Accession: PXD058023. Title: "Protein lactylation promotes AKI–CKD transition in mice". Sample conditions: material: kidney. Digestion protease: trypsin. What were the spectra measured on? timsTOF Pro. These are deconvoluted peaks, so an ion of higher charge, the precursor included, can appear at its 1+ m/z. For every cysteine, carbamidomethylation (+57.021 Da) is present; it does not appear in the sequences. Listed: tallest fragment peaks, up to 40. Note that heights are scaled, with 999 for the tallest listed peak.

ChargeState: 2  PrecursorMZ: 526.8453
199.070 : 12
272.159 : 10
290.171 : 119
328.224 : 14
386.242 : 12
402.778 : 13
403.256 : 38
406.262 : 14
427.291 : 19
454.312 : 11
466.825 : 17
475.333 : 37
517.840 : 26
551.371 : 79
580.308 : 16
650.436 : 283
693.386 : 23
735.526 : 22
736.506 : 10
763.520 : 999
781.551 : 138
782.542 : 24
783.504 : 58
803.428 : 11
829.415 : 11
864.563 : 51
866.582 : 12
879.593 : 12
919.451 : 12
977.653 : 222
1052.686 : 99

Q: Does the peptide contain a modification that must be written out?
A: Yes: hydroxyisobutyrylation on K8.

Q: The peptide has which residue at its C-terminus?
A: It is glycine (G).

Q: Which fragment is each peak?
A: b7 763.520; b6 650.436; b8 977.653; y2 290.171; p 1052.686; b5 551.371; y7 783.504; y3 403.256; p-H2O²⁺ 517.840; a7 735.526; int. VIK(hib) 427.291; int. IK(hib) 328.224; y2-H2O 272.159

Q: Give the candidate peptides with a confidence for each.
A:
1. LRPIAVIK(hib)G - 90%